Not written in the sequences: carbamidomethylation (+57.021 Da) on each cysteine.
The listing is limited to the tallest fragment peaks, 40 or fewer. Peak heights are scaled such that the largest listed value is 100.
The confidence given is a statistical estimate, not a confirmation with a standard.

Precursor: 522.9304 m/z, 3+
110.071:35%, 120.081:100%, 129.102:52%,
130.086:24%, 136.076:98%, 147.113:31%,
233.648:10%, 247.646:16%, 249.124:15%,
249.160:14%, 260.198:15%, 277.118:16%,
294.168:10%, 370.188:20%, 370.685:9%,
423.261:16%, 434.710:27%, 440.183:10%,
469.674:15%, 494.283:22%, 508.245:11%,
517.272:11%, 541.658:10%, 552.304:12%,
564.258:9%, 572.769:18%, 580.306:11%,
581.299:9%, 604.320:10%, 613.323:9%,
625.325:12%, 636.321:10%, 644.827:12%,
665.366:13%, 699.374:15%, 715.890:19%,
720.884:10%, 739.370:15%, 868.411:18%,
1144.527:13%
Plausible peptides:
  HRVTMNEFEYLK (0.99)
Modified residues: none; Calculated monoisotopic mass: 1565.7660 Da; Mass error: +2.1 ppm; Share of listed intensity explained: 78%; Bond coverage: 9 of 11; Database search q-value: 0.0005; Protein match: RAC-alpha serine/threonine-protein kinase (AKT1, P31749); Taxon: Homo sapiens
Interpreted peaks:
110.071:35% imm H, 120.081:100% imm F, 129.102:52% y1-H2O,
130.086:24% y1-NH3, 136.076:98% imm Y, 147.113:31% y1,
233.648:10% ?, 247.646:16% b4 2+, 249.124:15% int(EF-CO),
249.160:14% ?, 260.198:15% y2, 277.118:16% int(EF),
294.168:10% b2, 370.188:20% b6 2+, 370.685:9% ?,
423.261:16% y3, 434.710:27% b7 2+, 440.183:10% int(FEY),
469.674:15% ?, 494.283:22% b4, 508.245:11% b8 2+,
517.272:11% ?, 541.658:10% ?, 552.304:12% y4,
564.258:9% b9-NH3 2+, 572.769:18% b9 2+, 580.306:11% ?,
581.299:9% ?, 604.320:10% ?, 613.323:9% ?,
625.325:12% b5, 636.321:10% ?, 644.827:12% ?,
665.366:13% ?, 699.374:15% y5, 715.890:19% ?,
720.884:10% ?, 739.370:15% b6, 868.411:18% b7,
1144.527:13% b9

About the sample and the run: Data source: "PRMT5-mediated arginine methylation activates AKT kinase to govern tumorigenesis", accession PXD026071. Sample from Homo sapiens. The sample: strain: HEK293T; material: cells; genotype: HA-AKT1 overexpression; time: 48 h post transfection; extract: HA immunoprecipitation, AKT1 gel band. The digestion used trypsin. Mass spectrometer: Orbitrap Fusion Lumos. Fragmentation method: HCD.